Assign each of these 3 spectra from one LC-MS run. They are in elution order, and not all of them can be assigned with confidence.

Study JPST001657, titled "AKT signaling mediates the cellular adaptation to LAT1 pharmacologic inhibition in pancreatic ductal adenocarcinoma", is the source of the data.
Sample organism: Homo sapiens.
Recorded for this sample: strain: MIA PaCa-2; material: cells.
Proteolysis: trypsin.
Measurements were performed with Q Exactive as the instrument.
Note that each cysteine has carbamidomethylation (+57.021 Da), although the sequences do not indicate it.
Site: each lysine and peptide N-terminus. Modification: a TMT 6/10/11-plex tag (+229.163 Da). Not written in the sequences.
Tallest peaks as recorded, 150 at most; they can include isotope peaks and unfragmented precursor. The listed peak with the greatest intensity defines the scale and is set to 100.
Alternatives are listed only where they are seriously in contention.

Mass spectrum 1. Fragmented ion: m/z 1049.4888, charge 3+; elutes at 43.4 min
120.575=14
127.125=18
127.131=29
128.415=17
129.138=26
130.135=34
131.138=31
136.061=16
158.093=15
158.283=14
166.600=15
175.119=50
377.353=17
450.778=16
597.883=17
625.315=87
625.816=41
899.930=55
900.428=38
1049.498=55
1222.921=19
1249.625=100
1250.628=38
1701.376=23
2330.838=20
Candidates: unassigned
Observed mass: 3145.445 Da

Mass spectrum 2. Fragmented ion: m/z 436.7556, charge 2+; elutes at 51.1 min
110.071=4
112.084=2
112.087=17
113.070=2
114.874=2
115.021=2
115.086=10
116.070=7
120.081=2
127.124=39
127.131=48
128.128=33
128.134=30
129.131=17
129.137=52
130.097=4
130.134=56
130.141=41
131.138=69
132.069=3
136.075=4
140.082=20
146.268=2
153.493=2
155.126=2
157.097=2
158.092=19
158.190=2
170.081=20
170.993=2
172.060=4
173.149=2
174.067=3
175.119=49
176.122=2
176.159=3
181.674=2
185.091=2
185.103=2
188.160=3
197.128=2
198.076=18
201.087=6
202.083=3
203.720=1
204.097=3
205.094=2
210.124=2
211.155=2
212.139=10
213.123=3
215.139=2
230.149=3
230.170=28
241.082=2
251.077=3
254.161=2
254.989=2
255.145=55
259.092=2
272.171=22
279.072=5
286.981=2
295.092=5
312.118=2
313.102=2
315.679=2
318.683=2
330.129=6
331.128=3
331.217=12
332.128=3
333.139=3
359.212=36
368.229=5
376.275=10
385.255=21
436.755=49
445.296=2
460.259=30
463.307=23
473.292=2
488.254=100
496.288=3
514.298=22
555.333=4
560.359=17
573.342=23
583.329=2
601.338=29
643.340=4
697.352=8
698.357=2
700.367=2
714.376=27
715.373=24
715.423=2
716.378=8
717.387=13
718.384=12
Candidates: no reliable match
Observed mass: 871.497 Da

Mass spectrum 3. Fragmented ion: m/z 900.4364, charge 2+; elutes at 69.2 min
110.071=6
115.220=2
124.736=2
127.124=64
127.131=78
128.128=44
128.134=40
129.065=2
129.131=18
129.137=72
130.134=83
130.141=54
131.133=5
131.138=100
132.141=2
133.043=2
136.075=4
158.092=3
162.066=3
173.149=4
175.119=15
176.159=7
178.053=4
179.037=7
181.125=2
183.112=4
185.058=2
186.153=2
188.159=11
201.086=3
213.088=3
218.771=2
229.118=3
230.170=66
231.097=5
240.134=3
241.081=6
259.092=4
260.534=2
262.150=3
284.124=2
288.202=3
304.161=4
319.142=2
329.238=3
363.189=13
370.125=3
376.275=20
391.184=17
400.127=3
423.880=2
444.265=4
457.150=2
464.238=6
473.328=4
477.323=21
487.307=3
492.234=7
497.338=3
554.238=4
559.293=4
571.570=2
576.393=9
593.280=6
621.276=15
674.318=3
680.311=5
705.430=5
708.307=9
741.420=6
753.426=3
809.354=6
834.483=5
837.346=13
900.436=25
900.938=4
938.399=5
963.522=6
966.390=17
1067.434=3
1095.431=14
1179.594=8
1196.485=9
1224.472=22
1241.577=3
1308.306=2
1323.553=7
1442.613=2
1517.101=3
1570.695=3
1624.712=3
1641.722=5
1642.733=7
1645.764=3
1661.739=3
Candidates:
  CTESEEEEVTK with an M+1 precursor [25%]
  EPDVS(+79.97)EELDTK [5%]
Observed mass: 1798.858 Da (M+1 peak)
Assignments, taking the likeliest candidate: y1 +K at 376.275; y2 +T at 477.323; y3 +V at 576.393; y4 +E at 705.430; y5 +E at 834.483; y6 +E at 963.522; y8 +SE at 1179.594; immonium C(cam) at 133.043; cleaved tag at 230.170; reporter ion at 127.124; reporter ion at 127.131; reporter ion at 128.128; reporter ion at 128.134; reporter ion at 129.131; reporter ion at 129.137; reporter ion at 130.134; reporter ion at 130.141; reporter ion at 131.133; reporter ion at 131.138; reporter ion iso1 at 132.141